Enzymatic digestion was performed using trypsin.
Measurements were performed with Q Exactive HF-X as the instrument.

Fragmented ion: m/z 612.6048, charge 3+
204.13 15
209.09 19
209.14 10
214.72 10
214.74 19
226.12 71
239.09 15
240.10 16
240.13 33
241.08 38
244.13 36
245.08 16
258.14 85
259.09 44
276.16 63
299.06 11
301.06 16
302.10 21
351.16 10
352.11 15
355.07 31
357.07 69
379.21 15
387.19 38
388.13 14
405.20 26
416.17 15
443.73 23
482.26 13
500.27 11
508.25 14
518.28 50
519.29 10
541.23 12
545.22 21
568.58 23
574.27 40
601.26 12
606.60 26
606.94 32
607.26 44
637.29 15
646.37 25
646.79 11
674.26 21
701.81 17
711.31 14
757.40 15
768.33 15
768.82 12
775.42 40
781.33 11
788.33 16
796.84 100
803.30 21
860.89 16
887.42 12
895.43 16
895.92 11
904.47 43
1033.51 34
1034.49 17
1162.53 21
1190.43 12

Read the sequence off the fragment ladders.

The precursor m/z of 612.6048 at charge 3+ translates to a neutral mass of 1834.793 Da.

We read the y series from the C-terminus, starting from water plus a proton (19.018):
y2 276.16: +257.14 = a gap (could be E + K, or R + T, in either order)
y3 405.20: +129.04 = E
y4 518.28: +113.08 = L/I
y5 646.37: +128.09 = K
y6 775.42: +129.05 = E
y7 904.47: +129.05 = E
y8 1033.51: +129.04 = E
Last y -> MH+ (whole peptide): 802.29 = unidentified residues

b ions, from the N-terminus, starting at a proton (1.007):
b2 244.13: +243.12 = a gap (could be D + K, or R + S, in either order)
b4 416.17: +172.04 = a gap (could be D + G, in either order)
b5 545.22: +129.05 = E
b6 674.26: +129.04 = E
b7 803.30: +129.04 = E
b(n) 1190.43: +387.13 = unidentified residues

Result: <gap 243.12><gap 172.04>EEEEEEKLE<gap 257.14>, incomplete where a mass is shown. Each L may be isoleucine.

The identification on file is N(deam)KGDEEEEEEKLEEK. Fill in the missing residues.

N(deam)K accounts for the 243.12 gap (calc. 243.122).
GD accounts for the 172.04 gap (calc. 172.048).
EK accounts for the 257.14 gap (calc. 257.138).
Peptide mass: 1834.796 Da (calculated).

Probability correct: 99%
Peak labels:
m/z 276.16: y2 +EK
m/z 405.20: y3 +E
m/z 518.28: y4 +L
m/z 646.37: y5 +K
m/z 775.42: y6 +E
m/z 904.47: y7 +E
m/z 1033.51: y8 +E
m/z 1162.53: y9 +E
m/z 768.33: y12^2+ +DEE
m/z 796.84: y13^2+ +G
m/z 860.89: y14^2+ +K
m/z 244.13: b2 +N(deam)K
m/z 416.17: b4 +GD
m/z 545.22: b5 +E
m/z 674.26: b6 +E
m/z 803.30: b7 +E
m/z 1190.43: b10 +EEE
m/z 258.14: y2-18
m/z 387.19: y3-18
m/z 500.27: y4-18
m/z 757.40: y6-18
m/z 379.21: y6-18^2+
m/z 887.42: y7-17
m/z 443.73: y7-18^2+
m/z 508.25: y8-18^2+
m/z 637.29: y10-18^2+
m/z 701.81: y11-18^2+
m/z 788.33: y13-17^2+
m/z 226.12: b2-18
m/z 606.60: parent-18^3+
m/z 606.94: parent-17^3+
m/z 241.08: internal EE-18
m/z 259.09: internal EE
m/z 302.10: internal GDE